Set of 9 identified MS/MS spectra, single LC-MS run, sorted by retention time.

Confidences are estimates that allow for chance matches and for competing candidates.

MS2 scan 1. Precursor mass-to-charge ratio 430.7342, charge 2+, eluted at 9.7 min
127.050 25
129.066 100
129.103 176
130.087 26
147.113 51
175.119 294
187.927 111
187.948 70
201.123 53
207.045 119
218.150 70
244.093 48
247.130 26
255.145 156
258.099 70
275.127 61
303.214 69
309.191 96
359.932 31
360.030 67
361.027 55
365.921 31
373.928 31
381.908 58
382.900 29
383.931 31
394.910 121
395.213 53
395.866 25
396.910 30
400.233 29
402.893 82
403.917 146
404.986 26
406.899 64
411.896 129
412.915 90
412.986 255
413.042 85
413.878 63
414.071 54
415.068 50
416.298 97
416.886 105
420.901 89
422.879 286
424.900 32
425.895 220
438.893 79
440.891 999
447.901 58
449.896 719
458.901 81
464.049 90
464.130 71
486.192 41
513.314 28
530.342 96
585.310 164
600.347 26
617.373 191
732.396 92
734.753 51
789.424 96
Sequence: AGDSNLKR
Match confidence: 99%
Formula: C34H61N13O13
Explained intensity: 18%
Ions assigned: b2 129.066, y1 175.119, b3 244.093, y2 303.214, y5++ 309.191, y7++ 395.213, y3 416.298, y4-NH3 513.314, y4 530.342, y5-NH3 600.347, y5 617.373, y6 732.396, y7 789.424

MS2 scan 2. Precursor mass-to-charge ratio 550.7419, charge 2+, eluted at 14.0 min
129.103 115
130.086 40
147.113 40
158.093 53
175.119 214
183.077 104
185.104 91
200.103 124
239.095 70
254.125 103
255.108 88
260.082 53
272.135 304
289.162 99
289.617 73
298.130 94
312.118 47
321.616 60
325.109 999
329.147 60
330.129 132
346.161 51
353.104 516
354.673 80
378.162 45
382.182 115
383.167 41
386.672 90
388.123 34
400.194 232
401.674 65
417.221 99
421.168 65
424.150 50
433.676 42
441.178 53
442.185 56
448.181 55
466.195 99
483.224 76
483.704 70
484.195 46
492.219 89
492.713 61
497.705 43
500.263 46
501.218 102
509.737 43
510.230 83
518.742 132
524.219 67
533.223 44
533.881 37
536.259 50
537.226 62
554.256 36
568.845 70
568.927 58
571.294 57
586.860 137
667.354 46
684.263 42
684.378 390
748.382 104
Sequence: AQEIAM(+15.99)QNR with an aluminium ion in place of three protons (+23.958 Da) (unlocalised)
Match confidence: 90%
Ions assigned: y1-NH3 158.093, y1 175.119, b2-NH3 183.077, b2 200.103, y2-NH3 272.135, y2 289.162, a3 325.109, b3 353.104, y3-NH3 400.194, y3 417.221, y7-H2O++ 442.185, b4-H2O 448.181, p-CH4SO++ 518.742, b5 537.226, y5-CH4SO 571.294, b6 684.263, y6-CH4SO 684.378, y6 748.382

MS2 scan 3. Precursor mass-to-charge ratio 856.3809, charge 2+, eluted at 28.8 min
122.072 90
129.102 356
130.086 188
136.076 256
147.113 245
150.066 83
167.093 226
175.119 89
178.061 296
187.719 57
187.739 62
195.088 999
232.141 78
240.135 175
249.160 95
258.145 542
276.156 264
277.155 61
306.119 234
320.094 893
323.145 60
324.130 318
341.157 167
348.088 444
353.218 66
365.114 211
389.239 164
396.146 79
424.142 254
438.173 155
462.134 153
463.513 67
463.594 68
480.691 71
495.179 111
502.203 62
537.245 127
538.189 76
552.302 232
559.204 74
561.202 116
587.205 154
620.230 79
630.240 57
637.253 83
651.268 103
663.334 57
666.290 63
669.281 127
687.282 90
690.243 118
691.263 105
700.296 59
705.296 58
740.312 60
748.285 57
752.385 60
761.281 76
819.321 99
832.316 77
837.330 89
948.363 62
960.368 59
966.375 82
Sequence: GHENVEAAQAEYIEK with an aluminium ion in place of three protons (+23.958 Da) (unlocalised)
Match confidence: 90%
Ions assigned: y1-H2O 129.102, y1-NH3 130.086, imm(Y) 136.076, y1 147.113, a2 167.093, b2 195.088, YI-CO internal 249.160, y2-H2O 258.145, y2 276.156, YI internal 277.155, a3 320.094, b3 348.088, y3 389.239, b4 462.134, b9++ 480.691, y4 552.302, b5 561.202, y5-H2O 663.334, b6 690.243, y6 752.385, b7 761.281, b8 832.316, b9 960.368

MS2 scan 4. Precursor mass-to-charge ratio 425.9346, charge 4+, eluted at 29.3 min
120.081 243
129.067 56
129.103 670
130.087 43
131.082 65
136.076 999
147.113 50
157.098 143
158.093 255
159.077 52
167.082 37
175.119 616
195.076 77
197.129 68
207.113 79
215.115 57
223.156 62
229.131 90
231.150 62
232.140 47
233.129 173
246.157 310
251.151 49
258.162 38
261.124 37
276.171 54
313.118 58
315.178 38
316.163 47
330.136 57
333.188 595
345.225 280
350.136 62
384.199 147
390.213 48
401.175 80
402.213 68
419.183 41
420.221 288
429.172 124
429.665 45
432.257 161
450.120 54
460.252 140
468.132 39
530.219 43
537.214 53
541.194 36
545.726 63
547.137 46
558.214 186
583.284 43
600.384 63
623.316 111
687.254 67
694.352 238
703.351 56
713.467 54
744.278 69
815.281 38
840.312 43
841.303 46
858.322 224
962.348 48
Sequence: KFEEEGNPYYSSAR + an aluminium ion in place of three protons (+23.958 Da) (site open)
Match confidence: 90%
Ions assigned: imm(F) 120.081, SA-CO internal 131.082, imm(Y) 136.076, y1-NH3 158.093, SA internal 159.077, y1 175.119, y2-NH3 229.131, PY-CO internal 233.129, y2 246.157, b2-H2O 258.162, PY internal 261.124, b2 276.171, y3-H2O 315.178, y3-NH3 316.163, y3 333.188, a3 401.175, y4-H2O 402.213, y4 420.221, b3 429.172, b7++ 429.665, a4 530.219, b4 558.214, y5 583.284, b5 687.254, b6 744.278, b7-H2O 840.312, b7-NH3 841.303, b7 858.322

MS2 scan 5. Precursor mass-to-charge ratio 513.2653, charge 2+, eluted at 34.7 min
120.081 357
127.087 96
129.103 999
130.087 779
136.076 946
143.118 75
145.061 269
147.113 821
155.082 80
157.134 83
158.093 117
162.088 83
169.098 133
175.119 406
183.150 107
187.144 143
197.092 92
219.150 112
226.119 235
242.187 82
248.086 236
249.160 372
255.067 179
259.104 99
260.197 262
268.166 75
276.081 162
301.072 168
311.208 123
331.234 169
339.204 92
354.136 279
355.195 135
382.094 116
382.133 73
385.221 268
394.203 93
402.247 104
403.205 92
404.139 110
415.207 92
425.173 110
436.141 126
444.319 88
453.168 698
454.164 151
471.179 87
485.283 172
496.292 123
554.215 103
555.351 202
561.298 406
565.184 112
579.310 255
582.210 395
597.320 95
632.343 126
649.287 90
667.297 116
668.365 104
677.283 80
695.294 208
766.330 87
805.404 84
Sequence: SGNVAELALK with an aluminium ion in place of three protons (+23.958 Da) (unlocalised)
Match confidence: 90%
Ions assigned: y1-H2O 129.103, y1-NH3 130.087, b2 145.061, y1 147.113, y2-H2O 242.187, b3 259.104, y2 260.197, y3 331.234, y4 444.319, a6 554.215, b6-NH3 565.184, y5-H2O 579.310, b6 582.210, y5 597.320, a7 667.297, b7-H2O 677.283, b7 695.294, b8 766.330

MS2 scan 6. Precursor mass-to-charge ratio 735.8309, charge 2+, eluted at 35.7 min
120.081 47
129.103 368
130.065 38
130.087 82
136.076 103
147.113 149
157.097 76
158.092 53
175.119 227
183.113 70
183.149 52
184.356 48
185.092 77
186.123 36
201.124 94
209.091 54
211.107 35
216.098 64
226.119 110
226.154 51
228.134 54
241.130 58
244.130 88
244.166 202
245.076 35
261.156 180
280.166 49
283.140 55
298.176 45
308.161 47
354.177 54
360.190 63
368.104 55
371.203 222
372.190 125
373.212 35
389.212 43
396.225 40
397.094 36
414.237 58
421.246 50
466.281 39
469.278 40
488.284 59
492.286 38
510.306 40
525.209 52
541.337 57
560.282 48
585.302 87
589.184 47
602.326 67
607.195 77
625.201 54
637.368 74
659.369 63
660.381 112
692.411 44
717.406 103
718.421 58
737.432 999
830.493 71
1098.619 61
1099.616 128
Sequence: EVDEQMLNVQNK with an aluminium ion in place of three protons (+23.958 Da); the site is not settled
Match confidence: 90%
Ions assigned: y1-H2O 129.103, y1-NH3 130.087, y1 147.113, y2-NH3 244.130, y2 261.156, b3 368.104, y3-H2O 371.203, y3-NH3 372.190, y3 389.212, y4 488.284, y5-NH3 585.302, y5 602.326, b5-H2O 607.195, b5 625.201

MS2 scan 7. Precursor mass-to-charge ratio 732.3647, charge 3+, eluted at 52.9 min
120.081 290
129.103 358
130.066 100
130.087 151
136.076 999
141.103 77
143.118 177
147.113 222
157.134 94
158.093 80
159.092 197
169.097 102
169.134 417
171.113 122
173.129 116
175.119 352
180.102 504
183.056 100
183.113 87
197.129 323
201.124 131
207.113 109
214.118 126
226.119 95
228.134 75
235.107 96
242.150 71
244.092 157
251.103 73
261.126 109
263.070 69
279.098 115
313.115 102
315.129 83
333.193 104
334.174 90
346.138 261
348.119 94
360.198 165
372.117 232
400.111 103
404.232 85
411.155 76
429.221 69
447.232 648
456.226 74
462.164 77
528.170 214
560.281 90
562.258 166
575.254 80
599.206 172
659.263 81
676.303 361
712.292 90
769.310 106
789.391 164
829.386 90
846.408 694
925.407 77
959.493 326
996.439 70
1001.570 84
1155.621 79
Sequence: IM(+15.99)DQAITVGAPVIGLNDSGGAR plus an aluminium ion in place of three protons (+23.958 Da), site not determined
Match confidence: 90%
Ions assigned: y1-NH3 158.093, y1 175.119, b2-CH4SO 197.129, GAP internal 226.119, VGA internal 228.134, b2 261.126, y4 360.198, a3 372.117, b3 400.111, y5-H2O 429.221, y5 447.232, b4 528.170, y6 562.258, b5 599.206, y7 676.303, b6 712.292, y8 789.391, y9-NH3 829.386, y9 846.408, y10 959.493, y12 1155.621

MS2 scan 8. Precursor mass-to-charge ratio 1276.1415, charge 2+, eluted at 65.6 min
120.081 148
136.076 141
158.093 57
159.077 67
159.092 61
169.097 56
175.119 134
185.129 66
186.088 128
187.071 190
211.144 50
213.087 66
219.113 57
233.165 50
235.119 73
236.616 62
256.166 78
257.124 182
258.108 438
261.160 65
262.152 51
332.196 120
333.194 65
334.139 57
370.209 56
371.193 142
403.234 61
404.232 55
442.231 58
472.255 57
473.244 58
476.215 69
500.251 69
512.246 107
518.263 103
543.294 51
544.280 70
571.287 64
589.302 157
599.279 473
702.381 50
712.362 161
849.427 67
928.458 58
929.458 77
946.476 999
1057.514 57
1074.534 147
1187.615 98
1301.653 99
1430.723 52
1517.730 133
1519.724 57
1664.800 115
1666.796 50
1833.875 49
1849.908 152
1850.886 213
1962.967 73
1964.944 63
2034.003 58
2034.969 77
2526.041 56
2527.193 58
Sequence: N(+0.98)AALFALGQFSENLQPHISSYSR
Match confidence: 95%
Formula: C114H171N31O36
Explained intensity: 77%
Ions assigned: imm(F) 120.081, imm(Y) 136.076, y1-NH3 158.093, a2 159.077, y1 175.119, AL internal 185.129, GQ internal 186.088, b2 187.071, FA internal 219.113, LF-CO internal 233.165, PH internal 235.119, AAL internal 256.166, b3 258.108, LF internal 261.160, y2 262.152, ALF internal 332.196, ALGQ internal 370.209, b4 371.193, AALF internal 403.234, b5-H2O 500.251, y4 512.246, b5 518.263, b6-H2O 571.287, b6 589.302, y5 599.279, b7 702.381, y6 712.362, y7 849.427, y8-H2O 928.458, y8-NH3 929.458, y8 946.476, y9-NH3 1057.514, y9 1074.534, y10 1187.615, y11 1301.653, y12 1430.723, y13 1517.730, y14 1664.800, y16 1849.908, y17 1962.967, y18 2034.003

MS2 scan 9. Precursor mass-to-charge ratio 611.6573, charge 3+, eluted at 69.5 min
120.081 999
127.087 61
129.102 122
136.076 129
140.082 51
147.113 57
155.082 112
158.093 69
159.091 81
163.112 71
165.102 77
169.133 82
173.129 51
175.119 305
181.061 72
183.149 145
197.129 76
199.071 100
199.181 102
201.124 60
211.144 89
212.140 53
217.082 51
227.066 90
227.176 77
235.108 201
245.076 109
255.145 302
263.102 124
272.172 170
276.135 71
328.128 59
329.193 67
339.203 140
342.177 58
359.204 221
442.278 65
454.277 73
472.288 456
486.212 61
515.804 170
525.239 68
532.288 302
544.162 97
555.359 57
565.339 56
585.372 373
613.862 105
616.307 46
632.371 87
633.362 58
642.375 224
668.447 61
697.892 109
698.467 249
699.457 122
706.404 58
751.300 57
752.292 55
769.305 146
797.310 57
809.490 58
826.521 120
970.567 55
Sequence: EDFQGPVPLQLLLSPR plus an aluminium ion in place of three protons (+23.958 Da), site not determined
Match confidence: 90%
Ions assigned: imm(F) 120.081, GP-CO internal 127.087, GP internal 155.082, y1-NH3 158.093, PV-CO internal 169.133, LS-CO internal 173.129, y1 175.119, PL-CO internal 183.149, PV internal 197.129, LL-CO internal 199.181, LS internal 201.124, PL internal 211.144, LL internal 227.176, DF-CO internal 235.108, y2-NH3 255.145, DF internal 263.102, y2 272.172, FQ internal 276.135, PLQ internal 339.203, y3-NH3 342.177, y3 359.204, y4-H2O 454.277, y4 472.288, b4 544.162, y5 585.372, a7 769.305, b7 797.310, y7-NH3 809.490, y7 826.521

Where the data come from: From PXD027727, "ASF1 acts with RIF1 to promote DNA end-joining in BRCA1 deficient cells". Material from Homo sapiens was analysed. Sample conditions: strain: HEK293T; material: cells; genotype: overexpression of SFB-tagged ASF1A; treatment: bait: SFB-ASF1A; extract: tandem affinity purification. Cleavage enzyme: trypsin. Data were collected with HCD fragmentation on Q Exactive HF.